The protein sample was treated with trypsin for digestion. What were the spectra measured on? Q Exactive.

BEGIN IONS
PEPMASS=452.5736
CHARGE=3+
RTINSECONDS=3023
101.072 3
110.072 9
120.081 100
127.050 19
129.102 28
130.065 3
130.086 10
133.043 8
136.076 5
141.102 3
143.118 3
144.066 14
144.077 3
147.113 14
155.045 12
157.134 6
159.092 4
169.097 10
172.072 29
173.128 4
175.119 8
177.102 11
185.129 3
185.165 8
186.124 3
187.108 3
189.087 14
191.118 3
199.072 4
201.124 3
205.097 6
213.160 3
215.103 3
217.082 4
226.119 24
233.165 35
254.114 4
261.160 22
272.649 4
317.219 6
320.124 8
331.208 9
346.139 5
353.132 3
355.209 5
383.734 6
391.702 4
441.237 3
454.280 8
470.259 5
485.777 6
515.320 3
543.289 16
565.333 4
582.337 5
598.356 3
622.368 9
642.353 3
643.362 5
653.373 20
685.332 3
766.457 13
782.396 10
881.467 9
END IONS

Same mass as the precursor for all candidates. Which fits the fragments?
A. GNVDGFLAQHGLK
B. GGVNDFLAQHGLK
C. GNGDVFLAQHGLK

Answer: A (GNVDGFLAQHGLK). The counts of b and y ions that match are 10 for A, 7 for B and 8 for C.

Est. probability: 0.99
Marked peaks:
101.07,imm(Q)
110.07,imm(H)
120.08,imm(F)
129.10,y(1)-H2O
130.09,y(1)-NH3
144.08,a(2)
147.11,y(1)
155.05,b(2)-NH3
157.13,internal LA-CO
172.07,b(2)
177.10,internal GF-CO
185.13,internal LA
187.11,internal VD-CO
205.10,internal GF
215.10,internal VD
233.17,internal FL-CO
254.11,b(3)-NH3
261.16,internal FL
317.22,y(3)
320.12,internal DGF
383.73,y(7)²⁺
454.28,y(4)
485.78,y(9)²⁺
543.29,y(10)²⁺
582.34,y(5)
653.37,y(6)
685.33,b(7)-H2O
766.46,y(7)
Another precursor seems to contribute: DTFIVC(+57.02)GPLHAK, 3+, precursor 453.24. Ions: b(2) 217.08, y(3) 355.21, y(6) 622.37, y(7) 782.40, y(8) 881.47